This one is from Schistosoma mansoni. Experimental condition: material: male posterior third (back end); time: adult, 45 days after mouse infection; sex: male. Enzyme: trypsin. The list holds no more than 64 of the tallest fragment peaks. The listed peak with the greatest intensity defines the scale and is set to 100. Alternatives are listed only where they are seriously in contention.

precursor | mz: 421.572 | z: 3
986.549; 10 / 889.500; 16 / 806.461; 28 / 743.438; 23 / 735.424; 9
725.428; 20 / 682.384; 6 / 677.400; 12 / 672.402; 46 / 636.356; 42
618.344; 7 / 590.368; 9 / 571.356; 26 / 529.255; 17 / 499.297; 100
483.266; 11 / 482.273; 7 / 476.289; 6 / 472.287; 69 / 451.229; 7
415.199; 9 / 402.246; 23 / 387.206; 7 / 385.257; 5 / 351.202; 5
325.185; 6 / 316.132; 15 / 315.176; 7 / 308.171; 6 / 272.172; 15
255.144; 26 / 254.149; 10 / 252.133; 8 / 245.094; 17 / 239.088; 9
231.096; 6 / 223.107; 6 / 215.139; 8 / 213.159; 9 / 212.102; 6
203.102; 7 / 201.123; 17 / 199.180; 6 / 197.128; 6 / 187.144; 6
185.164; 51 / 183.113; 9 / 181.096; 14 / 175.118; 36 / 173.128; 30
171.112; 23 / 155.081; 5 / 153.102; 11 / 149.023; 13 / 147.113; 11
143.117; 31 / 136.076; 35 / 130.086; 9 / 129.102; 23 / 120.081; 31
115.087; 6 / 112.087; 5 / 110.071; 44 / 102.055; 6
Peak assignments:
y1 +R 175.12
y4 +GAV 402.25
y5 +P 499.30
y6 +H 636.36
y7 +V 735.42
y8 +A 806.46
b2 +VI 213.16
y5-NH3 482.27
y9-CH4SO 889.50
y10-CH4SO 986.55
a2 185.16
internal-AVH 308.17
internal-PM[+15.9949]A 316.13
internal-PGAV 325.19
internal-PM[+15.9949]AV 415.20
Imm-H 110.07
Imm-R-NH3 112.09
Rank 1: VIPM[+15.9949]AVHPGAVR [very strong]
Modifications: oxidation on M4
Explained intensity: 38%
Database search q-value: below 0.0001
Protein's organism: Schistosoma mansoni
Neutral mass: 1261.694 Da
Stretches of unproven order: V1-I2, P3-M4, G9-V11